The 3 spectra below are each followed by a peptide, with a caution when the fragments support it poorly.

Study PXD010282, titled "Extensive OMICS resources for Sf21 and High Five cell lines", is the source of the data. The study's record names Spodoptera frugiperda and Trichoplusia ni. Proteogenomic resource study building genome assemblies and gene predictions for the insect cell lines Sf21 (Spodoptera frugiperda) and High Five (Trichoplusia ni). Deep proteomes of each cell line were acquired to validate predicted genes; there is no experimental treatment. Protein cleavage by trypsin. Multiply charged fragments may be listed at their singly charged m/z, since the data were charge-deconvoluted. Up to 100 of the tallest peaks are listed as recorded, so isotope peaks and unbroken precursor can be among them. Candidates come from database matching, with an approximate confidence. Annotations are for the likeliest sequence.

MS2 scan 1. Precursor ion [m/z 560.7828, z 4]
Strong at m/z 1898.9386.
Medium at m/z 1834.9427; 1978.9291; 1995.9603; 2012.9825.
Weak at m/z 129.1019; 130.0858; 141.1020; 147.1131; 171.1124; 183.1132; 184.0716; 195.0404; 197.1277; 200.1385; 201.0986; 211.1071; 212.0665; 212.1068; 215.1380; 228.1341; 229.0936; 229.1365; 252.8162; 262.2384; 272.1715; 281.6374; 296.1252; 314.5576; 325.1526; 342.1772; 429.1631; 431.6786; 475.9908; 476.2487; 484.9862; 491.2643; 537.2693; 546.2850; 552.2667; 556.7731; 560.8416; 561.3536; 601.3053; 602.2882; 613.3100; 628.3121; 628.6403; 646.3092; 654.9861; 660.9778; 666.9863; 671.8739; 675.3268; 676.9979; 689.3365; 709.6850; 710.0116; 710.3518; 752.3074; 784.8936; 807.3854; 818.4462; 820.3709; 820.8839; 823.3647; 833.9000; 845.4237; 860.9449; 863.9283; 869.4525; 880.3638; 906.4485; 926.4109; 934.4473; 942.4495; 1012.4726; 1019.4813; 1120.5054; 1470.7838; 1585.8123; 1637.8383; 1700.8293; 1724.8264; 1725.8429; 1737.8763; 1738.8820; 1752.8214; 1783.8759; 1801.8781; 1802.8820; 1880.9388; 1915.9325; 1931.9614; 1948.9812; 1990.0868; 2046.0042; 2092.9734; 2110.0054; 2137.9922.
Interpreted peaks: 1898.9386: y16 | 1834.9427: y16-CH4SO | 2012.9825: y17 | 1995.9603: y17-NH3 | 1801.8781: y15 | 2110.0054: y18-NH3 | 228.1341: b2 | 1585.8123: y13 | 1700.8293: y14 | 1948.9812: y17-CH4SO | 1880.9388: y16-H2O | 229.0936: int(NN) | 1802.8820: y15 13C | 1783.8759: y15-H2O | 147.1131: y1 | 601.3053: y15 3+ | 211.1071: b2-NH3 | 1470.7838: y12 | 129.1019: y1-H2O | 342.1772: b3 | 660.9778: b17 3+ | 130.0858: y1-NH3 | 1737.8763: y15-CH4SO | 201.0986: int(NN-CO) | 229.1365: b2 13C | 200.1385: a2 | 709.6850: y18 3+ | 818.4462: y7 | 325.1526: b3-NH3 | 784.8936: y13-NH3 2+ | 476.2487: y4-H2O | 429.1631: int(PTDD)
Putative peptide: INNPTDDENPRRPNIM(ox)SIK
ID confidence: 90%

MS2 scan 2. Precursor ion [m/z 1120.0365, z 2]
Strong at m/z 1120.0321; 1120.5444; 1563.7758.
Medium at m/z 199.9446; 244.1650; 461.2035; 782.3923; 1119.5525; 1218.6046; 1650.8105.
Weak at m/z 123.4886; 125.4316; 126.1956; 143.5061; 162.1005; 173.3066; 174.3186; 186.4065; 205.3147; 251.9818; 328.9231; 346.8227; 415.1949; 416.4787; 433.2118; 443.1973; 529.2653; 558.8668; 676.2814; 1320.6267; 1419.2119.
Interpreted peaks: 1563.7758: y13 | 1120.0321: prec 2+ | 1650.8105: y14 | 244.1650: y2 | 782.3923: y13 2+ | 461.2035: b4 | 1218.6046: y10
Putative peptide: (pyro)-QYSVQSPTFTSFRPQEEPK
ID confidence: 90%

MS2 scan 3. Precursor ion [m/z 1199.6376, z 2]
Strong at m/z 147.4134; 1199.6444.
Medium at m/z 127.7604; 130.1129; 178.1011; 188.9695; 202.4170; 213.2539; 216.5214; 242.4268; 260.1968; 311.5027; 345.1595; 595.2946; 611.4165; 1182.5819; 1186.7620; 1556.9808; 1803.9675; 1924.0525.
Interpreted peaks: 1199.6444: prec 2+ | 595.2946: b5 | 345.1595: b3 | 1803.9675: y16 | 260.1968: y2
Putative peptide: C(cam)IAIHPTQPYILTSSDDLLIK
ID confidence: 60%